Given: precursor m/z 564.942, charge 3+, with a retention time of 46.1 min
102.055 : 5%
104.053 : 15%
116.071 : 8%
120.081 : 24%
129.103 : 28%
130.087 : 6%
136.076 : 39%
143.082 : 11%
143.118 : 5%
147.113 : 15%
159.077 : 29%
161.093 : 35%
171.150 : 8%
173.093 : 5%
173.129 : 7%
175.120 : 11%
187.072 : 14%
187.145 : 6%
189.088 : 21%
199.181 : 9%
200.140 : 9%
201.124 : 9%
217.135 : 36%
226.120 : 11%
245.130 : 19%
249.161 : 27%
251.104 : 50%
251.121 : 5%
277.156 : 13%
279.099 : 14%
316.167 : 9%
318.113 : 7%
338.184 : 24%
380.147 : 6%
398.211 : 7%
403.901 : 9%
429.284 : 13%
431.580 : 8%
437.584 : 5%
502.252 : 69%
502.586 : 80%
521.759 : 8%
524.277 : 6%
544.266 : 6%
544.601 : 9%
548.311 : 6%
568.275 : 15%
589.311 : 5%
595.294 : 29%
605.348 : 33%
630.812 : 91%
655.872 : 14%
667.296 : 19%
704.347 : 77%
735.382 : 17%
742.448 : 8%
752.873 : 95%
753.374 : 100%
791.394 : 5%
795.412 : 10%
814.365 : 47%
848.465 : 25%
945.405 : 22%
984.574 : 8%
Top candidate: TSPFAFTGNRFEYR (high, 99%)
Mods: none | Calculated mass: 1691.8056 Da | Matched intensity: 58% | Bond coverage: 7 of 13 | Precursor neutral mass: 1691.804 Da | Stretches of unproven order: T1-S2, T7-E12
Peak identities:
102.055 : 5% "immonium E"
104.053 : 15% "unknown"
116.071 : 8% "unknown"
120.081 : 24% "immonium F"
129.103 : 28% "unknown"
130.087 : 6% "unknown"
136.076 : 39% "immonium Y"
143.082 : 11% "unknown"
143.118 : 5% "unknown"
147.113 : 15% "unknown"
159.077 : 29% "internal TG"
161.093 : 35% "a2"
171.150 : 8% "unknown"
173.093 : 5% "unknown"
173.129 : 7% "unknown"
175.120 : 11% "y1"
187.072 : 14% "unknown"
187.145 : 6% "unknown"
189.088 : 21% "b2"
199.181 : 9% "unknown"
200.140 : 9% "unknown"
201.124 : 9% "unknown"
217.135 : 36% "internal PF-CO"
226.120 : 11% "unknown"
245.130 : 19% "internal PF"
249.161 : 27% "unknown"
251.104 : 50% "unknown"
251.121 : 5% "unknown"
277.156 : 13% "unknown"
279.099 : 14% "unknown"
316.167 : 9% "internal PFA"
318.113 : 7% "unknown"
338.184 : 24% "y2"
380.147 : 6% "unknown"
398.211 : 7% "unknown"
403.901 : 9% "unknown"
429.284 : 13% "unknown"
431.580 : 8% "unknown"
437.584 : 5% "unknown"
502.252 : 69% "y12+++"
502.586 : 80% "y12+++ 13C"
521.759 : 8% "y8++"
524.277 : 6% "unknown"
544.266 : 6% "unknown"
544.601 : 9% "unknown"
548.311 : 6% "unknown"
568.275 : 15% "unknown"
589.311 : 5% "unknown"
595.294 : 29% "y9++"
605.348 : 33% "unknown"
630.812 : 91% "y10++"
655.872 : 14% "unknown"
667.296 : 19% "unknown"
704.347 : 77% "y11++"
735.382 : 17% "unknown"
742.448 : 8% "unknown"
752.873 : 95% "y12++"
753.374 : 100% "y5-NH3"
791.394 : 5% "unknown"
795.412 : 10% "unknown"
814.365 : 47% "unknown"
848.465 : 25% "unknown"
945.405 : 22% "unknown"
984.574 : 8% "unknown"

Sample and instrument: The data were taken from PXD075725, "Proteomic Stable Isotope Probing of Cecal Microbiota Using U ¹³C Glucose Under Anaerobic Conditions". The sample: organism: mouse cecal microbiota; treatment: 100% U-13C glucose labelling; medium: deoxygenated M9 medium with 0.3 g/L sodium thioglycolate; setting: anaerobic incubation. Protease for the digest: trypsin. Spectra were acquired by HCD fragmentation; the instrument was Orbitrap Fusion Lumos.